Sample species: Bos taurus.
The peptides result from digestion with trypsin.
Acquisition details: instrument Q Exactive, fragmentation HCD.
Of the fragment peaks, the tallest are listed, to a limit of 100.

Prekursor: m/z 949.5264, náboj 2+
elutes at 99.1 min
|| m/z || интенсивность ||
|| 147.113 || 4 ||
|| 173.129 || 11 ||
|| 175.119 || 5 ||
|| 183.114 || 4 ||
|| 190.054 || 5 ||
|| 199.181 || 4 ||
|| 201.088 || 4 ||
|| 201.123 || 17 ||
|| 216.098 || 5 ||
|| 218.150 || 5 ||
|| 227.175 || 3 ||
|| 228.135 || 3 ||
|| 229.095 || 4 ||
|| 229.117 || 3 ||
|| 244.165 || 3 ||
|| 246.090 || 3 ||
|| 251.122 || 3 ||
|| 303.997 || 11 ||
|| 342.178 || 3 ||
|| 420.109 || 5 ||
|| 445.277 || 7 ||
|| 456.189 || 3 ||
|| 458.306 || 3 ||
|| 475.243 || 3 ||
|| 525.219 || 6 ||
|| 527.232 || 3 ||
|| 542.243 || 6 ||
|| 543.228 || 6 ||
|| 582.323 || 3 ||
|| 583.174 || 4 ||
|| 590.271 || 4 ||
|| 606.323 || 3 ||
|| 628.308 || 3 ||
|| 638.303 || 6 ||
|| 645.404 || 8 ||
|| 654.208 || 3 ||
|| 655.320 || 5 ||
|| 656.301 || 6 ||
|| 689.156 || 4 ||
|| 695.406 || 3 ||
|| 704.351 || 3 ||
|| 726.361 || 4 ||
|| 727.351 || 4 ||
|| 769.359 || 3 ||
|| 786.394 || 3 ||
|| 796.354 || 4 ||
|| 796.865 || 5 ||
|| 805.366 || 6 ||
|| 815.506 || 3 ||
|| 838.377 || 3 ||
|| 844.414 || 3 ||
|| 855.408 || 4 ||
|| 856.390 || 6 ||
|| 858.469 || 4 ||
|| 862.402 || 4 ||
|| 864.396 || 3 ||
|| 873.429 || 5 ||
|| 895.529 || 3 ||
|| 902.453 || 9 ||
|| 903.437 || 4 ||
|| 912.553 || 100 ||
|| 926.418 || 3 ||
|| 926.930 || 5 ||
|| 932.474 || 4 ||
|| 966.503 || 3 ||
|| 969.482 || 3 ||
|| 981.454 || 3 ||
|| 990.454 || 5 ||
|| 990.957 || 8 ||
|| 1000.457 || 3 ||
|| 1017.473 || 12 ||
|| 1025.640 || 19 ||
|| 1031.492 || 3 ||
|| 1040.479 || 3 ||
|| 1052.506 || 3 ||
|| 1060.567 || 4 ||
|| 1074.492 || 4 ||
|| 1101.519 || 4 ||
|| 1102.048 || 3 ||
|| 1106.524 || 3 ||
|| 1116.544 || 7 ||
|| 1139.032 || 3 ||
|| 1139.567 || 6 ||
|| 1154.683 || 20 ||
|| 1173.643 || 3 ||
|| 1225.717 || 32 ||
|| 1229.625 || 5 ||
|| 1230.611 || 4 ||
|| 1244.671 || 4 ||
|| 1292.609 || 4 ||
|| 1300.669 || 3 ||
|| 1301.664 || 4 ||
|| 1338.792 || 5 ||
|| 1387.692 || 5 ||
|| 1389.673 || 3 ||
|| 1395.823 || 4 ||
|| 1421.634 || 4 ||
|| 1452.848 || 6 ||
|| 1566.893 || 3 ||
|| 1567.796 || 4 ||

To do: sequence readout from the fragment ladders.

The 2+ precursor ion, m/z 949.5264, has neutral mass 1897.038 Da.

y series, C-terminal residue first, counted from water plus a proton (19.018):
y1 147.113: +128.095 = K
y2 218.150: +71.037 = A
y4 445.277: +227.127 = a gap, perhaps A + R, or L/I + N, or Q + V
y6 645.404: +200.127 = a gap, perhaps L/I + S, or T + V
y8 815.506: +170.102 = a gap, perhaps A + V, or G + L/I
y9 912.553: +97.047 = P
y10 1025.640: +113.087 = L/I
y11 1154.683: +129.043 = E
y12 1225.717: +71.034 = A
y13 1338.792: +113.075 = L/I
y14 1395.823: +57.031 = G
y15 1452.848: +57.025 = G
y16 1566.893: +114.045 = N
Taking the last y ion from MH+ leaves 331.15 = a gap that this step does not resolve

b series, N-terminal end first, starting from the mass of a proton (1.007):
b2 201.123: +200.116 = a gap, perhaps L/I + S, or T + V
b ion 1567.796: +1366.673 = a gap that this step does not resolve
The last b ion falls 312.24 short of MH+ minus water, which corresponds to a gap that this step does not resolve

Joining the ladders at b 201.123 and y 1566.893: 131.04 = M
Joining the ladders at b 1567.796 and y 445.277: 114.02 = N
Joining the ladders at b 1567.796 and y 218.150: 113.11 = L/I

Putting the steps together: [200.116]MNGGLAELP[170.102][200.127]NLAK. This is not a full sequence. Any L could be I.

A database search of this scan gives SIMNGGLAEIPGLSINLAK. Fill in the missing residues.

Gap 200.116 -> SI (200.116)
Gap 170.102 -> GL (170.106)
Gap 200.127 -> SI (200.116)
The whole peptide comes to 1897.034 Da, against 1897.038 measured.

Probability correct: 99%
Peak identities:
147.113  y1
173.129  a2
183.114  b2-H2O
201.088  internal AE
201.123  b2
218.150  y2
228.135  internal IN
229.095  internal NGG
246.090  internal MN
342.178  internal NGGL
445.277  y4
542.243  b6-H2O
543.228  b6-NH3
582.323  internal PGLSIN
645.404  y6
655.320  b7-H2O
656.301  b7-NH3
726.361  b8-H2O
727.351  b8-NH3
815.506  y8
855.408  b9-H2O
856.390  b9-NH3
895.529  y9-NH3
912.553  y9
969.482  b10-NH3
1025.640  y10
1154.683  y11
1225.717  y12
1338.792  y13
1395.823  y14
1452.848  y15
1566.893  y16
1567.796  b16
Further peaks fit a co-eluting peptide: EVAETSM(ox)HHLLETDIEQVSQLSALVDAQLDYHR (4+, m/z 949.21): y1 175.119, b2 229.117, y3 475.243, y4 590.271, y7 902.453, y8 1017.473, y9 1116.544, y10 1229.625, y11 1300.669, y12 1387.692